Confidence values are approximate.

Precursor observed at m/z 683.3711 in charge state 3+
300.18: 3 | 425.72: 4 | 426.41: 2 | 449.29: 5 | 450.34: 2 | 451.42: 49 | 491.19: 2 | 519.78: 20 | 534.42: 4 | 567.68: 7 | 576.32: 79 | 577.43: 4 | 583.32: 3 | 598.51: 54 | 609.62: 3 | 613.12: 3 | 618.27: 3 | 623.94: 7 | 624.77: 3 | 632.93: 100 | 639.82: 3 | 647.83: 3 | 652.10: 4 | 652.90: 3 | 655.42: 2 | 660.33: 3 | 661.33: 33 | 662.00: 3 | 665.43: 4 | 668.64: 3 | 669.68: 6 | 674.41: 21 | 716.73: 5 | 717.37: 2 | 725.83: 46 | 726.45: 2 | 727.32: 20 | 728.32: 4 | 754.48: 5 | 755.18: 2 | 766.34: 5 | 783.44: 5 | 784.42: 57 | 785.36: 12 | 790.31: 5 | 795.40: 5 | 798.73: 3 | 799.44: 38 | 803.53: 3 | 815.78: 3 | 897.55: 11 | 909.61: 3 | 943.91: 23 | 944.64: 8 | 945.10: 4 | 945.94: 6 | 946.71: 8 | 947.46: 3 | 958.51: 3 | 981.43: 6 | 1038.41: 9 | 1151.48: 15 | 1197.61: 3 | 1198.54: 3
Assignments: b10(2+) = 632.93, b9(2+) = 576.32, y4 = 784.42, y2 = 598.51, y1 = 451.42, b12(2+) = 725.83, b13(2+) = 799.44, b11(2+) = 661.33, y3 = 727.32, b8(2+) = 519.78, b9 = 1151.48, y4 M+1 = 785.36, y5 = 897.55, b8 = 1038.41, b7 = 981.43, b5 = 795.40, y3 M+1 = 728.32, y7(2+) = 534.42
Suggested sequence: [+304.2071]-SGTNMGEGLLGEFK[+304.2071]
Estimated confidence: 0.99
Bonds covered: 8 of 13

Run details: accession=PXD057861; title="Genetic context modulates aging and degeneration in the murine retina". The sample was taken from Mus musculus. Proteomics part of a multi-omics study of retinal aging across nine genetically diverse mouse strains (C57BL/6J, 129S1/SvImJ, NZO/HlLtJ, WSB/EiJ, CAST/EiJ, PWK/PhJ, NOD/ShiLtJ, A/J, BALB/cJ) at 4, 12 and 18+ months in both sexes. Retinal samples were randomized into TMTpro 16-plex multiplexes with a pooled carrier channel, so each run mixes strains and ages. The sample: material: retina; mixed conditions: nine mouse strains at 4, 12 and 18 months, both sexes, plus pooled carrier channel. Peptides were generated by digestion with trypsin. The measurements used Orbitrap Eclipse as the mass spectrometer and CID for fragmentation. The fragment scans are low resolution (about ±0.5 m/z).